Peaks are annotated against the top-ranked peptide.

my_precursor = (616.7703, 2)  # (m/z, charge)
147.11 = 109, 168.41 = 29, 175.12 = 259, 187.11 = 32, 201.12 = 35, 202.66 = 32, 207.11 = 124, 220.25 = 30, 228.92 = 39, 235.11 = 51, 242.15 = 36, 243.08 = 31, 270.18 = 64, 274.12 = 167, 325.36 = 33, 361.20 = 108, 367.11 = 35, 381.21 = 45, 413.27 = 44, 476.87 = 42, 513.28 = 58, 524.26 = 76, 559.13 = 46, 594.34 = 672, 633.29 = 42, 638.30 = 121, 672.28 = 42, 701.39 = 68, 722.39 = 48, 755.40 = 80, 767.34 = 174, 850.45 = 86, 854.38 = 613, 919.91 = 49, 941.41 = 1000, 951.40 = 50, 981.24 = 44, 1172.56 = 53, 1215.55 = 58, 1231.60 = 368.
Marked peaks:
y7: 941.41
y6: 854.38
y1: 175.12
y5: 767.34
b3-18: 274.12
internal SF-28: 207.11
y4: 638.30
y2: 361.20
y3: 524.26
internal SF: 235.11
Best hit: GSFSSENYWR
Confidence: 99%
Lower-ranked matches: none found
Elemental formula: C55H73N15O18; Monoisotopic mass: 1231.5258 Da; Bond coverage: 7 of 9; Taxon: Mus musculus

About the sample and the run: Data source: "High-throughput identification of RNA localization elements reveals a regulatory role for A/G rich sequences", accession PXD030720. Derived from Mus musculus. Sample conditions: material: RNA pull-down eluate from differentiated neuronal cell lysate; extract: desthiobiotinylated RNA affinity purification. Cleavage enzyme: trypsin. MS instrument: Q Exactive HF. Note that fragments of known charge are reported as if singly charged.